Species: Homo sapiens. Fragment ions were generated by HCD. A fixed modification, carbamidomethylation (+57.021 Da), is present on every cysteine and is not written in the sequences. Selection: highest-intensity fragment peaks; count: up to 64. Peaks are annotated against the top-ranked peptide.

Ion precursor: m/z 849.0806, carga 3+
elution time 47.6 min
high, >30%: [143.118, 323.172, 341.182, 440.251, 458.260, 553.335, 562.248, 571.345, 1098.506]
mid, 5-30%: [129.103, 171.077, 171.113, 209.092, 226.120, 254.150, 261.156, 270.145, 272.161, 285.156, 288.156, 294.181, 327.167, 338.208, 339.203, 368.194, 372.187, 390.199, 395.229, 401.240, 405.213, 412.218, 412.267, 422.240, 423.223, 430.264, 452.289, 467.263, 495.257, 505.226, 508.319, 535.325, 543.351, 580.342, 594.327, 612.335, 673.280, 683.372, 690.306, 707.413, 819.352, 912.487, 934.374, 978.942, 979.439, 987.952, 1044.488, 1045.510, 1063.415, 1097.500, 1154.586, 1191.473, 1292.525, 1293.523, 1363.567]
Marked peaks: 261.156: y(2) +NK | 390.199: y(3) +E | 505.226: y(4) +D | 562.248: y(5) +G | 690.306: y(6) +Q | 819.352: y(7) +E | 934.374: y(8) +D | 1063.415: y(9) +E | 1191.473: y(10) +Q | 1292.525: y(11) +T | 1363.567: y(12) +A | 987.952: y(19)(2+) | 1044.488: y(20)(2+) +L | 171.113: b(2) +GI | 272.161: b(3) +T | 458.260: b(5) +SV | 571.345: b(6) +L | 129.103: y(1)-H2O | 372.187: y(3)-H2O | 673.280: y(6)-NH3 | 978.942: y(19)-H2O(2+) | 979.439: y(19)-NH3(2+) | 254.150: b(3)-H2O | 341.182: b(4)-H2O | 440.251: b(5)-H2O | 553.335: b(6)-H2O | 707.413: b(8)-H2O | 143.118: a(2) | 430.264: a(5) | 543.351: a(6) | 270.145: TSV-H2O internal | 288.156: TSV internal | 401.240: ITSV internal | 412.218: PGSVA internal | 1293.523: y(11) isotope
Putative peptide: GITSVLPGSVATVATQEDEQGDENK
ID confidence: 0.99
PTMs: none
Calculated mass: 2544.2191 Da
Error: +0.3 ppm
Explained intensity: 63%
Cleavages seen: 15 of 24
Taxon: Homo sapiens
Order not fixed by the main ion series: G1-I2, S4-V5, P7-V13, N24-K25